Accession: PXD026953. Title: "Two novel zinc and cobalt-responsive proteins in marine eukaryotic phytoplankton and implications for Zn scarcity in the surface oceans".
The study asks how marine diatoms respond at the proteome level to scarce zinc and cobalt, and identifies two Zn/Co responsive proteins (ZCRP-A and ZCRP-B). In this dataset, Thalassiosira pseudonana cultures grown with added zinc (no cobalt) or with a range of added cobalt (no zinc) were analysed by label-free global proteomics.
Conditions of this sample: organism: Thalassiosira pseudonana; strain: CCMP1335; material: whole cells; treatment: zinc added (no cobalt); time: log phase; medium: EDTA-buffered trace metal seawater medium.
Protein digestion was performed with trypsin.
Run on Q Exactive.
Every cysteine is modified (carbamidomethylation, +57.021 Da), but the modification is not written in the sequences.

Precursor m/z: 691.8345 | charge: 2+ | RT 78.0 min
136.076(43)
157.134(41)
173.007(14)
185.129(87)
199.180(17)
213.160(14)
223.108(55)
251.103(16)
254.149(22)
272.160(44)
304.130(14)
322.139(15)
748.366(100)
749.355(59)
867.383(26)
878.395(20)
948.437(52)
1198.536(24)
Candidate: IASYAEPENGGFK (prob. 0.90)
Elemental formula: C62H91N15O21
Calculated monoisotopic mass: 1381.6514 Da
Mass error: +2.2 ppm
Intensity explained: 77%
Backbone bonds with an ion: 4 of 12
Observed mass: 1381.654 Da
Order not shown by the fragments: I1-A2, A5-E6, P7-K13
Fragment annotation: immonium Y = 136.076 | a2 = 157.134 | b2 = 185.129 | internal SY-CO = 223.108 | internal SY = 251.103 | b3-H2O = 254.149 | b3 = 272.160 | internal ASY-H2O = 304.130 | internal ASY = 322.139 | y7 = 748.366 | y9 = 948.437 | y11 = 1198.536